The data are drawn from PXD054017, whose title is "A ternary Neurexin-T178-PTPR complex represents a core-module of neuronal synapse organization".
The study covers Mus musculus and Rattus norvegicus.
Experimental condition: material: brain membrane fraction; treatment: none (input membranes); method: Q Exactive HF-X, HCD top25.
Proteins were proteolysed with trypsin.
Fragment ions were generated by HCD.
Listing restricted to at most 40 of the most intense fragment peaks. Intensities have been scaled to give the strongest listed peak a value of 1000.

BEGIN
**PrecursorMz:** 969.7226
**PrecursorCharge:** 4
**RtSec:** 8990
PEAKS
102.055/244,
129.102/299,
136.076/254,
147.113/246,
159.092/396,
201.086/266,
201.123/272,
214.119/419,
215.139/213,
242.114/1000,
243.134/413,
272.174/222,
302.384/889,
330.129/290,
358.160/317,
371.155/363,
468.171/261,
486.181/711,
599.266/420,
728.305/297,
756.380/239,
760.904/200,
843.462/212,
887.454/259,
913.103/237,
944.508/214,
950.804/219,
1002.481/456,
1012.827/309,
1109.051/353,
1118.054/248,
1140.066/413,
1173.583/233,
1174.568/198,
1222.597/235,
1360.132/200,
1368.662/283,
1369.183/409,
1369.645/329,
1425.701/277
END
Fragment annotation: 147.11 is y1, 843.46 is y7, 944.51 is y8, 760.90 is y13^2, 1222.60 is y22^2, 1368.66 is y24^2, 242.11 is b2, 371.16 is b3, 486.18 is b4, 599.27 is b5, 728.31 is b6, 129.10 is y1-H2O, 243.13 is y4-NH3^2, 1360.13 is y24-NH3^2, 468.17 is b4-H2O, 214.12 is a2, 215.14 is LT internal, 358.16 is EDI internal, 102.06 is E immonium, 136.08 is Y immonium, 159.09 is W immonium, 1369.18 is y24^2+i
Matches:
- (fo)-NVEDIELWLYEVEGHLASDDYGKDLTNVQNLQK, probability 40%
Neutral mass: 3874.861 Da